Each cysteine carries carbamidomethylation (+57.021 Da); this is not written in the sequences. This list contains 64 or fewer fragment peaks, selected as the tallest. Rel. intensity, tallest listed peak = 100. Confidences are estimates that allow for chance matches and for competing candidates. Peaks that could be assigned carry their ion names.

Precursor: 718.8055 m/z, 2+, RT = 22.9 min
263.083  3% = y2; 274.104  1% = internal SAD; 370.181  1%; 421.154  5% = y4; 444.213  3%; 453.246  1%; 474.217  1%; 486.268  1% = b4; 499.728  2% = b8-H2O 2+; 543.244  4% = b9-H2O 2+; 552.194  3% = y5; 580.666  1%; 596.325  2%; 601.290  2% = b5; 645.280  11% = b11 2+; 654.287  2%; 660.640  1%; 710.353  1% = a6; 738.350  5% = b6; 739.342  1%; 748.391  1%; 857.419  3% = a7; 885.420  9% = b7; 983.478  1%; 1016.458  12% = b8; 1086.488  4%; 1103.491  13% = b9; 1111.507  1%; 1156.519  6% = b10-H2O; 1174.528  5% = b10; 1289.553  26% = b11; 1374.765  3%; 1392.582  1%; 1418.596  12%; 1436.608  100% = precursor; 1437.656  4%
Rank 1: TLDRDHFMSADE
P(correct): 99%
Modified residues: none; Bond coverage: 8 of 11; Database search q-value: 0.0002; Protein's organism: Caulobacter vibrioides; Precursor neutral mass: 1435.596 Da; Cleavage: one end was not made by the enzyme; Order not fixed by the main ion series: T1-R4

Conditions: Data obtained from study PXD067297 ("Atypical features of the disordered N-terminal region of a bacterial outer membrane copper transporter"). Sample origin: Caulobacter vibrioides NA1000. The sample: strain: NA1000; medium: PYE. Protease for the digest: trypsin. Analysis was carried out on timsTOF Pro.